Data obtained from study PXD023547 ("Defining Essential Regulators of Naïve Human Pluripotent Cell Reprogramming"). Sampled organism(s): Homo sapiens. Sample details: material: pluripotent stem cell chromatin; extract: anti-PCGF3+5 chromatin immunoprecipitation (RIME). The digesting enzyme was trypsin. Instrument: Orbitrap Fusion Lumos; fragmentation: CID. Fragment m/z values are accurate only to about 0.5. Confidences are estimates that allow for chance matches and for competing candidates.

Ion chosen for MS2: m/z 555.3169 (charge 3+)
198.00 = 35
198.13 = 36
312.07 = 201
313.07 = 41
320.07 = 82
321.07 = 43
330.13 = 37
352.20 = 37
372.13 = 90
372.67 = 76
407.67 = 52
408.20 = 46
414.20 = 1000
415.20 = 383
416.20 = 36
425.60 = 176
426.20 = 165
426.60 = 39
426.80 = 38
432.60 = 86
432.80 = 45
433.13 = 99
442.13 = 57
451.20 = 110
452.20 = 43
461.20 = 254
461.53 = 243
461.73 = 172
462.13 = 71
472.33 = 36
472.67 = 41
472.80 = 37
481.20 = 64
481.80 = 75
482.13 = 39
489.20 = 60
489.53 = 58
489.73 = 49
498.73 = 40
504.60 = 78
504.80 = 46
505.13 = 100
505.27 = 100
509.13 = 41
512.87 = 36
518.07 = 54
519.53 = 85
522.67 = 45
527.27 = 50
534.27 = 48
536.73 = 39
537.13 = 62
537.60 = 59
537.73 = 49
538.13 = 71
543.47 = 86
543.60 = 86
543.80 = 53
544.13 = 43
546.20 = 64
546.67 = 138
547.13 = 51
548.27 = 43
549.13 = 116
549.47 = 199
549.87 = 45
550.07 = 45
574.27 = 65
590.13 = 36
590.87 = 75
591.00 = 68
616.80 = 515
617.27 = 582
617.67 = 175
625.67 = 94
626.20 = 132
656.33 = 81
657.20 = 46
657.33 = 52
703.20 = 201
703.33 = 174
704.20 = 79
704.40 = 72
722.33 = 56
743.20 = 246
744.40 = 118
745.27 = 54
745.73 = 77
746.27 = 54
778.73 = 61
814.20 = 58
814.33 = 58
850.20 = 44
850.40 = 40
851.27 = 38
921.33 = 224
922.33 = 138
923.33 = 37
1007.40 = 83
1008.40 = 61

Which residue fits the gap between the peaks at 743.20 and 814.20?
The gap comes to 71.00. The residue that fits is alanine (A), residue mass 71.04.

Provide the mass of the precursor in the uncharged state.
In daltons, 1662.929, from (m/z − 1.00728) × 3.

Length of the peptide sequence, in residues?
The peptide has 12 residues.

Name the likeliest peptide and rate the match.
[TMTpro]-GIVEFASK[Glutaryl]PAAR 0.90

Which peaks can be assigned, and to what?
414.20,y4
656.33,y5
743.20,y6
372.13,y6++
814.20,y7
574.27,b3
703.20,b4
850.40,b5
921.33,b6
461.20,b6++
505.13,b7++
626.20,b8++
616.80,b8-H2O++
549.47,parent-H2O+++
415.20,y4 M+1
922.33,b6 M+1